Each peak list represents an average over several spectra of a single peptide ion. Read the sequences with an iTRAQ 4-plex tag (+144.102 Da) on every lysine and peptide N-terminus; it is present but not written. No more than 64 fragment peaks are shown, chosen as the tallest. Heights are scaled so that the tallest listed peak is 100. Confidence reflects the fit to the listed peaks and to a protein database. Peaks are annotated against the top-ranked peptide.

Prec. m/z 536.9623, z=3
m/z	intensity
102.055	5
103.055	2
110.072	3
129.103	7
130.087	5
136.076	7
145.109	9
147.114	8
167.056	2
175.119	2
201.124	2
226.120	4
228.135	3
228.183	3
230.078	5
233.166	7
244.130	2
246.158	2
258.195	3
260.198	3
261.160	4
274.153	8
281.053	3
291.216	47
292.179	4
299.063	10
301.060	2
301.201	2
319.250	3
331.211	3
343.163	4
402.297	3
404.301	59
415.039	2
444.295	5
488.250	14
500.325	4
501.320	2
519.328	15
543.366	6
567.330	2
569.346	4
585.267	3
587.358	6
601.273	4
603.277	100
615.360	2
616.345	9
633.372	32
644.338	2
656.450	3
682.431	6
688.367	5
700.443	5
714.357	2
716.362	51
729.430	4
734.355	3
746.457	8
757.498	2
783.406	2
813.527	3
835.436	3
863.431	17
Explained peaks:
immonium E: 102.055
whole tag: 145.109
IN internal: 228.135
ND internal: 230.078
IF-CO internal: 233.166
a1: 246.158
IF internal: 261.160
b1: 274.153
y1: 291.216
IND internal: 343.163
y2: 404.301
b3: 488.250
y3-H2O: 501.320
y3: 519.328
b4-H2O: 585.267
b4: 603.277
y4-H2O: 615.360
y4-NH3: 616.345
y4: 633.372
a5: 688.367
b5: 716.362
y5-NH3: 729.430
y5: 746.457
a6: 835.436
b6: 863.431
Leading candidate: EVDDIFINDLK, almost certain
Modifications: only the fixed ones; Elemental formula: C67[13C]6H117N15[15N]2O23; Matched intensity: 74%; Source protein: GMP synthase [glutamine-hydrolyzing] (GMPS, Q8IJR9); Location: 456-466; Organism: Plasmodium falciparum

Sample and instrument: Species of origin: Plasmodium falciparum. Fragmentation: HCD.